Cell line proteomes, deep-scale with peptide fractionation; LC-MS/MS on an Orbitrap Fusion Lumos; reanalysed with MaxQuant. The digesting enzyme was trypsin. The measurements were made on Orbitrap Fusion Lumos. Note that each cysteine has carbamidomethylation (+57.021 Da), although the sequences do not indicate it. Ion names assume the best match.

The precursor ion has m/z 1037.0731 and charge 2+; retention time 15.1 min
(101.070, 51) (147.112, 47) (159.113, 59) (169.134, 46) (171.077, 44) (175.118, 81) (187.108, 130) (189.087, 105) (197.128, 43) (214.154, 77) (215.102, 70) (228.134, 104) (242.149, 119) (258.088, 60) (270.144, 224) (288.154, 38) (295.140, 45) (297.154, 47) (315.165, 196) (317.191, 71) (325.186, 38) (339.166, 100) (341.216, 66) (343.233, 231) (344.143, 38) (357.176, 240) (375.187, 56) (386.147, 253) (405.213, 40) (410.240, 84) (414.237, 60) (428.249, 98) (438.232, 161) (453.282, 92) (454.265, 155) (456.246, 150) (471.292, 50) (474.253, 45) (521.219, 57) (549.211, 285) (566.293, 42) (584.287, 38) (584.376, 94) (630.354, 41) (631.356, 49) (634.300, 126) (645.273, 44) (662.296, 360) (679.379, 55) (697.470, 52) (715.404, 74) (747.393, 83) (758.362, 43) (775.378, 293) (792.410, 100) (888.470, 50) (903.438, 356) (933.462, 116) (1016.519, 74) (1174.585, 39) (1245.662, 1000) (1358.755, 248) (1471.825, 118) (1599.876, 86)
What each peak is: 101.070 (imm. Q), 147.112 (y1), 159.113 (VS-CO internal), 169.134 (PV-CO internal), 171.077 (b2-H2O), 187.108 (VS internal), 189.087 (b2), 197.128 (PV internal), 214.154 (QI-CO internal), 228.134 (VQ internal), 242.149 (QI internal), 258.088 (PC internal), 270.144 (b3-H2O), 288.154 (b3), 297.154 (SVQ-H2O internal), 315.165 (SVQ internal), 325.186 (QPV internal), 341.216 (VQI internal), 343.233 (y3), 357.176 (b4-H2O), 375.187 (b4), 386.147 (PCQ internal), 405.213 (QYL internal), 414.237 (VSVQ internal), 428.249 (SVQI internal), 453.282 (y4-H2O), 454.265 (y4-NH3), 456.246 (b5-H2O), 471.292 (y4), 474.253 (b5), 549.211 (PCQY internal), 566.293 (y9-NH3++), 584.376 (y5), 662.296 (PCQYL internal), 697.470 (y6), 715.404 (b7), 775.378 (PCQYLL internal), 1245.662 (y10), 1358.755 (y11), 1471.825 (y12), 1599.876 (y13)
Best hit: STVSVQIIPCQYLLQPVK
Assignment confidence: 0.99
Monoisotopic mass: 2072.1340 Da
Mass error: -1.1 ppm
Backbone bonds with an ion: 12 of 17
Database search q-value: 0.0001
Observed mass: 2072.132 Da